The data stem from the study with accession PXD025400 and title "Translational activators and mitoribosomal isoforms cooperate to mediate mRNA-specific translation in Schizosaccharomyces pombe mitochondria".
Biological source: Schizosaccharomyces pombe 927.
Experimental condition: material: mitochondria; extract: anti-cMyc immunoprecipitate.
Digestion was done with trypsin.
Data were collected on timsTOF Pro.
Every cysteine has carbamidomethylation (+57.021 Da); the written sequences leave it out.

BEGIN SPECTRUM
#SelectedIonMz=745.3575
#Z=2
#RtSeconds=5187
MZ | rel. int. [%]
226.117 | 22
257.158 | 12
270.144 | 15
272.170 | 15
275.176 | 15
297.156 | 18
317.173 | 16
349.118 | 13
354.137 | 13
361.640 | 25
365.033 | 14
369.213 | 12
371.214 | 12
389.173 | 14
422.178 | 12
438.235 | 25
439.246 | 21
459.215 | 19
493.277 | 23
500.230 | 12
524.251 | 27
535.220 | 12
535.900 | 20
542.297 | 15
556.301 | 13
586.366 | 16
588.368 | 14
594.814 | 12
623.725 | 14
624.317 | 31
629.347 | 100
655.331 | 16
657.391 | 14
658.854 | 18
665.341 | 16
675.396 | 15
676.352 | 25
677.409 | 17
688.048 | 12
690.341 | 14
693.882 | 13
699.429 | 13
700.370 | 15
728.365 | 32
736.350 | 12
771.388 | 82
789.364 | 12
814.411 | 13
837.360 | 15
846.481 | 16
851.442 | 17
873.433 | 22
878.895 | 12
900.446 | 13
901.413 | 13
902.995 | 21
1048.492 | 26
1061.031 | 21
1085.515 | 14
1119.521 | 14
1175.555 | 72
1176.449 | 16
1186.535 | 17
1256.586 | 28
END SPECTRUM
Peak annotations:
y2 +QK: 275.176
y3 +Y: 438.235
y4 +W: 624.317
y5 +F: 771.388
y7^2 +FE: 524.251
y9 +GA: 1175.555
b3-18: 297.156
p-18^2: 736.350
Sequences that fit:
1) NSLGAFEFWYQK (0.99)
Mods: none
Chemical formula: C72H96N16O19
Calculated mass: 1488.7038 Da
Precursor error: -2.2 ppm
Explained intensity: 22%
Bonds covered: 6 of 11
Source protein: CBP3-like protein (cbp3, Q9USK6)
Location: 118-129